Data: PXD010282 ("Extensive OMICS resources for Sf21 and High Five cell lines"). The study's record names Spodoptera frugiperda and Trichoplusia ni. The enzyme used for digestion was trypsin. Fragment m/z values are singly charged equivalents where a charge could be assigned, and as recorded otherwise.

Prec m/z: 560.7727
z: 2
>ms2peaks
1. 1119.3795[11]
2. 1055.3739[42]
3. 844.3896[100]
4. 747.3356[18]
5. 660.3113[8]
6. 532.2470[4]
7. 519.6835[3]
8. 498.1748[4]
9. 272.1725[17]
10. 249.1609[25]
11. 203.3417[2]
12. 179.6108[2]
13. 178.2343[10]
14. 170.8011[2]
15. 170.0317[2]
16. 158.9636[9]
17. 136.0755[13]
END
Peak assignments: 532.2470 [y4], 660.3113 [y5], 747.3356 [y6], 844.3896 [y7], 249.1609 [a2], 136.0755 [Y immonium]
Proposed peptides:
- YIPSQENNR | 99%
Elemental formula: C47H73N15O17 | Calculated mass: 1119.5309 Da | Error: -0.0 ppm | Matched intensity: 61% | Protein match: E3 ubiquitin-protein ligase CBL (LOC113505180, A0A7E5WTE5) | Taxon: Trichoplusia ni | Precursor neutral mass: 1119.531 Da